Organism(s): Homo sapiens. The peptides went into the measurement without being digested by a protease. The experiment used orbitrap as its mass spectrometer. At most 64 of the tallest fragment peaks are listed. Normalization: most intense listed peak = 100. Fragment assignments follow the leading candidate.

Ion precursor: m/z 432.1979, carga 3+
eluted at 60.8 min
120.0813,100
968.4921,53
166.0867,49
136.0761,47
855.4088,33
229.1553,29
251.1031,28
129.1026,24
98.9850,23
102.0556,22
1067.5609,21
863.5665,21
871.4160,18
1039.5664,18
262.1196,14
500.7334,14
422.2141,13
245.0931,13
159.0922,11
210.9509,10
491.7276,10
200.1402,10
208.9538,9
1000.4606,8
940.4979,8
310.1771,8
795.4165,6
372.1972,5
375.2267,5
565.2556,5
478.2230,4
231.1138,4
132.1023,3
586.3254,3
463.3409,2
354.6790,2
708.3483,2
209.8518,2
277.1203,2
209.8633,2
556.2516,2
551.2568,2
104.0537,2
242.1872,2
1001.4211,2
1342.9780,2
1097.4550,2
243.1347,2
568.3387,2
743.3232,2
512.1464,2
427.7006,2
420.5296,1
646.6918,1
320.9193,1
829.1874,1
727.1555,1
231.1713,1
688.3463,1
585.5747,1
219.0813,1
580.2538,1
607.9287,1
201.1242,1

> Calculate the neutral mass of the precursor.
The expression (m/z − 1.00728) × 3 evaluates to 1293.572 Da.

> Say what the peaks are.
166.0867 is y1 +F, 708.3483 is b5, 354.6790 is b5++, 871.4160 is b6 +Y, 1000.4606 is b7 +E, 500.7334 is b7++, 565.2556 is b8++ +E, 277.1203 is y2-H2O, 427.7006 is b6-NH3++, 491.7276 is b7-H2O++, 556.2516 is b8-H2O++, 580.2538 is int. YREM, 102.0556 is E immonium, 104.0537 is M immonium, 120.0813 is F immonium, 136.0761 is Y immonium

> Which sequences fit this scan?
1. KYREMYEEF, 0.95

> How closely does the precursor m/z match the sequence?
With a calculated m/z of 432.1973, the error comes to +1.5 ppm.